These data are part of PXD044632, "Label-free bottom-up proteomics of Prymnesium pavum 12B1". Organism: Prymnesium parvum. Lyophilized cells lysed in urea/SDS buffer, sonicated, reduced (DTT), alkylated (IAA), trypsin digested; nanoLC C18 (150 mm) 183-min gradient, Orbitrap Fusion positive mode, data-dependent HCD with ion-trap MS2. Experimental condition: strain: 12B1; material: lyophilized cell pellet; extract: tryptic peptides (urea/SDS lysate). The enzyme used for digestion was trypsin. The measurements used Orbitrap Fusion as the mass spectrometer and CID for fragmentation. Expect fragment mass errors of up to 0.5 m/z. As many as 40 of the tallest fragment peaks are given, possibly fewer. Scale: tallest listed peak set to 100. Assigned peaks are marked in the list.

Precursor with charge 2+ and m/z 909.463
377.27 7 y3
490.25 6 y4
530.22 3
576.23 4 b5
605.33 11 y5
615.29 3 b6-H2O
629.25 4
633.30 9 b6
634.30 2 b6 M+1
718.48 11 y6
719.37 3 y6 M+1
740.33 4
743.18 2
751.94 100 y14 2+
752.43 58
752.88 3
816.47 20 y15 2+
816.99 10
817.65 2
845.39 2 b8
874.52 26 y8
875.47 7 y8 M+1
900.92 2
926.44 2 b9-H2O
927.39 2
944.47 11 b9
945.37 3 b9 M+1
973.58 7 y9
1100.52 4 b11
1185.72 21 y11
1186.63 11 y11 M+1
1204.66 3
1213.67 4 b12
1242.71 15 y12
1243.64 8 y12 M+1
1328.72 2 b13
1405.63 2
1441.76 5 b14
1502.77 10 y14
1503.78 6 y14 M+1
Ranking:
1) SVEPYGPDVGVIDITTR (0.99)
Modified residues: none
Molecular formula: C80H128N20O28
Backbone bonds with an ion: 10 of 16
From protein: Ferredoxin--nitrite reductase, chloroplastic (AB1Y20_004709, A0AB34IXA9)
Residues: 162-178
Species: Prymnesium parvum
Observed mass: 1816.911 Da
Order taken from the database: S1-V2, P4-Y5, P7-D8, G10-V11, T15-R17